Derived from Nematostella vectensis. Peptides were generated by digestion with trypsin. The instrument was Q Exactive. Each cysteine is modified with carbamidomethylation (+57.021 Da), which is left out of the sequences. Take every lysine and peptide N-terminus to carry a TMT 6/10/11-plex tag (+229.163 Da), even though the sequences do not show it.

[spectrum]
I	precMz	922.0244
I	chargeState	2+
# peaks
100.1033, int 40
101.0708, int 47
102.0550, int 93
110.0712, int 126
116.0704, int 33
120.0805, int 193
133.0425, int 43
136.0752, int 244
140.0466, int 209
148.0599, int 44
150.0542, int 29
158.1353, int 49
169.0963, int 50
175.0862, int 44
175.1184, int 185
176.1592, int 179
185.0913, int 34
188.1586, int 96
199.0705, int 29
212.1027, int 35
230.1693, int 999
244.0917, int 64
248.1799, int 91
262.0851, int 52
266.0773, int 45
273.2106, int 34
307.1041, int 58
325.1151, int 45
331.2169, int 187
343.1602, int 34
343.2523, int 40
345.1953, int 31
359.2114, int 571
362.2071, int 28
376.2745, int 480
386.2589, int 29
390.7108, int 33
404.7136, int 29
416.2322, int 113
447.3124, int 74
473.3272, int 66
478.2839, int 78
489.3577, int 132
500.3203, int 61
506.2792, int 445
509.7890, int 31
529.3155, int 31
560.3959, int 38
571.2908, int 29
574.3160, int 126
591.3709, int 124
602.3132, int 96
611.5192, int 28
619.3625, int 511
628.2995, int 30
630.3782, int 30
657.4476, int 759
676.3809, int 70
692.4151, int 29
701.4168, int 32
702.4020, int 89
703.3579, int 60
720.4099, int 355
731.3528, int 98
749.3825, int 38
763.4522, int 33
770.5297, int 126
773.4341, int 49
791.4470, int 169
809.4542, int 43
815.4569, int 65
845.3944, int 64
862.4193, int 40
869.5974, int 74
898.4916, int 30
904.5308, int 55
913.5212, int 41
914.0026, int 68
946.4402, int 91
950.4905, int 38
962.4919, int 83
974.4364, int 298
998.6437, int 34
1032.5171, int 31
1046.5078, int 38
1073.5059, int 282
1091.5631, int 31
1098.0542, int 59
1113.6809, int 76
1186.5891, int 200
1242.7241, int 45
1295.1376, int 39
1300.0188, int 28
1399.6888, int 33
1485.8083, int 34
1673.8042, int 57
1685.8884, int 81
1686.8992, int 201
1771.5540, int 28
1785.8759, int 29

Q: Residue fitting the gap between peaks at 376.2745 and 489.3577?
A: The spacing comes out at 113.0832. That corresponds to leucine or isoleucine (L/I), residue mass 113.0841.

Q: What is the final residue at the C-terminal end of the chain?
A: It is lysine (K).

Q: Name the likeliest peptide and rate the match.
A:
* EGWENEVIPALK (0.99)

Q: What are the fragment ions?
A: 102.0550: E immonium, 230.1693: whole tag, 331.2169: a1, 343.1602: NEV internal, 359.2114: b1, 376.2745: y1, 416.2322: b2, 489.3577: y2, 560.3959: y3, 574.3160: a3, 602.3132: b3, 657.4476: y4, 703.3579: a4, 731.3528: b4, 770.5297: y5, 845.3944: b5, 869.5974: y6, 946.4402: a6, 974.4364: b6, 998.6437: y7, 1073.5059: b7, 1186.5891: b8

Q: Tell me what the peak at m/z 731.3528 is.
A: That's b4 at m/z 731.3528, in other words the first 4 residues (EGWE), charge 1+.